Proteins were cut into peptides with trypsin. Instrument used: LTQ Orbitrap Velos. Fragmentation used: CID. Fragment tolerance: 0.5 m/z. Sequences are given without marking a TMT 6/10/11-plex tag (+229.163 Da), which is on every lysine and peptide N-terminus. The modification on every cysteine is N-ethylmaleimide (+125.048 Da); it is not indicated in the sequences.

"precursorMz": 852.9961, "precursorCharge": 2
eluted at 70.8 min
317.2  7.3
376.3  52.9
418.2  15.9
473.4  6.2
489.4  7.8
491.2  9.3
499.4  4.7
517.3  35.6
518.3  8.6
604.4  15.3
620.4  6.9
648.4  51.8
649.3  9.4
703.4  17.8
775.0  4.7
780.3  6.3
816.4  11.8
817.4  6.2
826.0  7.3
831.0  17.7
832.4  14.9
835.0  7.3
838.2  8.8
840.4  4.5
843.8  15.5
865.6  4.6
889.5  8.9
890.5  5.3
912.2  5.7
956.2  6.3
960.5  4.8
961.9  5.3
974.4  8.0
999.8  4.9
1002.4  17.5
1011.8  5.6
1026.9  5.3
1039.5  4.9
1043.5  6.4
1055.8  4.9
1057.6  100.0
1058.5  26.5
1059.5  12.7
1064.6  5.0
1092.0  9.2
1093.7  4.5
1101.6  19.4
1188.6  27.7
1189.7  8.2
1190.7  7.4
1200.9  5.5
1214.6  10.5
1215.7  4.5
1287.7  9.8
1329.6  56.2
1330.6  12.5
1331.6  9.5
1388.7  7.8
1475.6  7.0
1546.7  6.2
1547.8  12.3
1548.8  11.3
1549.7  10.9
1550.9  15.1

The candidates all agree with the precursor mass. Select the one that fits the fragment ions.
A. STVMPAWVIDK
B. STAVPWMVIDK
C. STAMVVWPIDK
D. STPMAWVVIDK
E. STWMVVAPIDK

A fits best. For the b and y ions, the match counts are 19 for A, 13 for B, 12 for C, 14 for D and 10 for E.

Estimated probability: 0.99
Marked peaks:
m/z 317.2: b(1)
m/z 376.3: y(1)
m/z 418.2: b(2)
m/z 473.4: y(2)-H2O
m/z 489.4: a(3)
m/z 491.2: y(2)
m/z 499.4: b(3)-H2O
m/z 517.3: b(3)
m/z 518.3: b(3) 13C
m/z 604.4: y(3)
m/z 620.4: a(4)
m/z 648.4: b(4)
m/z 649.3: b(4) 13C
m/z 703.4: y(4)
m/z 816.4: b(6)
m/z 817.4: b(6) 13C
m/z 843.8: precursor-H2O++
m/z 889.5: y(5)
m/z 890.5: y(5) 13C
m/z 960.5: y(6)
m/z 974.4: a(7)
m/z 1002.4: b(7)
m/z 1039.5: y(7)-H2O
m/z 1057.6: y(7)
m/z 1058.5: y(7) 13C
m/z 1101.6: b(8)
m/z 1188.6: y(8)
m/z 1189.7: y(8) 13C
m/z 1214.6: b(9)
m/z 1215.7: b(9) 13C
m/z 1287.7: y(9)
m/z 1329.6: b(10)
m/z 1330.6: b(10) 13C
m/z 1388.7: y(10)